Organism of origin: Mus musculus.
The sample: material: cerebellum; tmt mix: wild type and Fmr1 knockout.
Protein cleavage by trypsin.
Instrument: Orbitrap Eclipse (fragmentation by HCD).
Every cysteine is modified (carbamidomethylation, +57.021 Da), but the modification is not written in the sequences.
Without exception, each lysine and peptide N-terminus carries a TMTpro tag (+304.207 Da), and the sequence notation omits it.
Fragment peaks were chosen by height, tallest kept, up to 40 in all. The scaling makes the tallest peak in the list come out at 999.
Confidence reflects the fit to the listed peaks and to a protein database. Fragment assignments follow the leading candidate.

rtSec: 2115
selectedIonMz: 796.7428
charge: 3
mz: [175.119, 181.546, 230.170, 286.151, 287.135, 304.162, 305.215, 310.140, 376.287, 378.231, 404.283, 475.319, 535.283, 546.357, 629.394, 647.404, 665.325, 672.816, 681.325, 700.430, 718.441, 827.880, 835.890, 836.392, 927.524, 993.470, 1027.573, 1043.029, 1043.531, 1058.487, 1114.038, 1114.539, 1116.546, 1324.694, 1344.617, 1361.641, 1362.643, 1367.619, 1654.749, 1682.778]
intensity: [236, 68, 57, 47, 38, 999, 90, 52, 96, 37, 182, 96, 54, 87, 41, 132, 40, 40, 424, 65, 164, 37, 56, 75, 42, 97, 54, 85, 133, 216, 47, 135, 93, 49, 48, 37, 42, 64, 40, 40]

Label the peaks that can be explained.
175.119 = y1; 286.151 = y2-H2O; 287.135 = y2-NH3; 304.162 = y2; 305.215 = whole tag; 310.140 = int PPD; 376.287 = a1; 404.283 = b1; 475.319 = b2; 546.357 = b3; 629.394 = b4-H2O; 647.404 = b4; 665.325 = y5; 672.816 = y11-NH3++; 681.325 = y11++; 700.430 = b5-H2O; 718.441 = b5; 835.890 = y14++; 836.392 = y14++ isotope; 1027.573 = b8; 1043.029 = b17++; 1043.531 = b17++ isotope; 1344.617 = y11-NH3; 1361.641 = y11; 1362.643 = y11 isotope

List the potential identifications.
VAATAPPDAPNREEVFDER (99%)

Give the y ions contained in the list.
y1, y2, y5, y11 and y14.

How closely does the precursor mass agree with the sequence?
Calculation gives m/z 796.7420, hence an error of +1.0 ppm.

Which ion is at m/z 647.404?
It is b4 at m/z 647.404: the first 4 residues (VAAT), charge 1+.